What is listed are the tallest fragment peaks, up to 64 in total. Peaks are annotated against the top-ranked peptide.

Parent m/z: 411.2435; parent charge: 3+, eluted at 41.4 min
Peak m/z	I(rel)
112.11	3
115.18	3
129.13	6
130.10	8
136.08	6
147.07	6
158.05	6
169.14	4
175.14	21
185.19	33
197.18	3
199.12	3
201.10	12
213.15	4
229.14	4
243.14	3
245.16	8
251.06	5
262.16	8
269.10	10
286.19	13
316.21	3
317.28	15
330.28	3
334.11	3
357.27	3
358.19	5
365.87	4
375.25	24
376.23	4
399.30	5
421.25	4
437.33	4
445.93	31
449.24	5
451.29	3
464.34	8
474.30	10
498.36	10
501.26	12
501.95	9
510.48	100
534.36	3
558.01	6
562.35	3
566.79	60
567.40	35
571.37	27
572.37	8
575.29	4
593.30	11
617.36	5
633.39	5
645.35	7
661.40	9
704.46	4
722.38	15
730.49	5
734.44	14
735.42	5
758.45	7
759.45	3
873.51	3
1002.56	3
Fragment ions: 175.14 -> y1 +R | 262.16 -> y2 +S | 375.25 -> y3 +L | 474.30 -> y4 +V | 571.37 -> y5 +P | 286.19 -> y5²⁺ | 734.44 -> y6 +Y | 445.93 -> y7²⁺ +R | 510.48 -> y8²⁺ +E | 566.79 -> y9²⁺ +I | 213.15 -> b2 +VI | 498.36 -> b4 +ER | 661.40 -> b5 +Y | 758.45 -> b6 +P | 245.16 -> y2-NH3 | 357.27 -> y3-H2O | 358.19 -> y3-NH3 | 873.51 -> y7-NH3 | 1002.56 -> y8-NH3 | 501.26 -> y8-H2O²⁺ | 185.19 -> a2 | 136.08 -> imm Y | 376.23 -> y3 13C | 572.37 -> y5 13C | 735.42 -> y6 13C | 759.45 -> b6 13C
Proposed sequence: VIERYPVLSR (0.99)
Monoisotopic mass: 1230.7085 Da
Explained intensity: 64%
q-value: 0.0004
Neutral mass: 1230.709 Da
Order not shown by the fragments: none

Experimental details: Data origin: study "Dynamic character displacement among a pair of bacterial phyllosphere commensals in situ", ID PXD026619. Species in the dataset: Rhizobium sp. Leaf68 and Sphingomonas sp. Leaf257. Protein cleavage by trypsin. Note that the data were acquired on Orbitrap Fusion with HCD fragmentation. The fragment scans are low resolution (about ±0.5 m/z).